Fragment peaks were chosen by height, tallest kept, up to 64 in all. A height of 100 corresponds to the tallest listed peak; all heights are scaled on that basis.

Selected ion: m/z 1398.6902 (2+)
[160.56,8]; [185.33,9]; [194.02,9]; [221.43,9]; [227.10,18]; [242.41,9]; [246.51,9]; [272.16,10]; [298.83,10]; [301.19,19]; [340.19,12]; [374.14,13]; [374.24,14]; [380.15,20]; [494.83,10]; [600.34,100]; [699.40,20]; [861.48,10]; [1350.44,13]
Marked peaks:
374.24 y3+ +LNK
600.34 y5+ +PE
699.40 y6+ +V
272.16 b3+ +VAT
227.10 internal-PE
340.19 internal-PEL
374.14 internal-PEM(+15.99)
380.15 internal-TYD
Sequences that fit:
- VATYDLQPEM(+15.99)SAYELADALVPELNK: 0.60

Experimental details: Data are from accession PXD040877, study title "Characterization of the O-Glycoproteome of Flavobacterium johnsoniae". Sample origin: Flavobacterium johnsoniae UW101. The sample: strain: UW101; extract: SDS-PAGE gel bands, trypsin digest. The proteins were cleaved with trypsin. The measurements were made on Orbitrap Fusion Lumos.